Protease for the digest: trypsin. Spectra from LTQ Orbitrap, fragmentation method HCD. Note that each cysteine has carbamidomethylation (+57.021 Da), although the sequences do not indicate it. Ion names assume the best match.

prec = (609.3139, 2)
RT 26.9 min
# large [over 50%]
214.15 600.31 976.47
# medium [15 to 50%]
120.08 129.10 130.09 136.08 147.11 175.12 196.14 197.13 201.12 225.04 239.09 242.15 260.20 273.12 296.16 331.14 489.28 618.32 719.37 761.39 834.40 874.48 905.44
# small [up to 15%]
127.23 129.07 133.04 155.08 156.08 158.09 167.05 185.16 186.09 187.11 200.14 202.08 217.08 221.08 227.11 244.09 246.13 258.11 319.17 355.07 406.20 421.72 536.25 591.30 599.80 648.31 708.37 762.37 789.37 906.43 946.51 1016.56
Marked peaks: y1-NH3 = 158.09, y1 = 175.12, int LS = 201.12, a2 = 214.15, int DT = 217.08, b2 = 242.15, int AAD = 258.11, b3-NH3 = 296.16, y3 = 319.17, y5 = 489.28, b6 = 600.31, y6 = 618.32, y7 = 719.37, y8 = 834.40, y9 = 905.44, y10 = 976.47
Peptide call: QIAADTEGLSGR
Confidence: 99%
Lower-ranked matches: none in contention
PTMs: none | Intensity explained: 44% | Bonds covered: 8 of 11 | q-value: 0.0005 | Observed mass: 1216.613 Da | Order not fixed by the main ion series: Q1-I2, G8-L9, S10-G11